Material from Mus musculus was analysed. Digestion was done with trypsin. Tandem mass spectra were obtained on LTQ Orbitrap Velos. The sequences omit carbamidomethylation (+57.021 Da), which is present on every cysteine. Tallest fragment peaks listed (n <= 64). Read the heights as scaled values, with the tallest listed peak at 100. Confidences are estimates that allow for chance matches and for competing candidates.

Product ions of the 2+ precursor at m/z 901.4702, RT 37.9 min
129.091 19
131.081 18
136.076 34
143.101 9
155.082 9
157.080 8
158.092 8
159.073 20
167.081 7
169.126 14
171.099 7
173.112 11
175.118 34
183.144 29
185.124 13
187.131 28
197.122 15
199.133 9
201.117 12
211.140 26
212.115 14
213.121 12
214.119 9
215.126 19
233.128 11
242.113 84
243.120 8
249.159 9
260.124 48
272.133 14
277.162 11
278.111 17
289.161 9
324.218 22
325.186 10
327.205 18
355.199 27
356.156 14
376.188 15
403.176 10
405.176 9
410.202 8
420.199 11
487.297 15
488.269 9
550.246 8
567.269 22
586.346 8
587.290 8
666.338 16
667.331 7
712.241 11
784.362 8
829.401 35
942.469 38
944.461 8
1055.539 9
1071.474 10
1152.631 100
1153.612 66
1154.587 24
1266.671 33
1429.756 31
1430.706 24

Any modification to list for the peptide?
No modifications to list.

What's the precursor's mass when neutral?
The neutral mass is 1800.926 Da, from (m/z − 1.00728) × 2.

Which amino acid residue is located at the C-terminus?
Arginine, i.e. R.

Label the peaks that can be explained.
131.081 is a2; 136.076 is Imm-Y; 158.092 is y1-NH3; 175.118 is y1; 242.113 is b3-H2O; 260.124 is b3; 272.133 is y2-NH3; 278.111 is internal YN; 289.161 is y2; 325.186 is internal NPI; 355.199 is b4-H2O; 403.176 is y3-NH3; 420.199 is y3; 550.246 is y4-NH3; 567.269 is y4; 666.338 is y5; 829.401 is y6; 1152.631 is y9; 1266.671 is y10

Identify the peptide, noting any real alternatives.
SATIYNPIIYVFMNR
Est. probability: 0.99

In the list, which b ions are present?
b3.

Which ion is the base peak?
m/z 1152.631, ion y9, the last 9 residues (PIIYVFMNR), charge 1+.

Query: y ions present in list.
y1, y2, y3, y4, y5, y6, y9 and y10.

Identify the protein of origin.
Medium-wave-sensitive opsin 1 (Opn1mw, O35599), residues 308 to 322.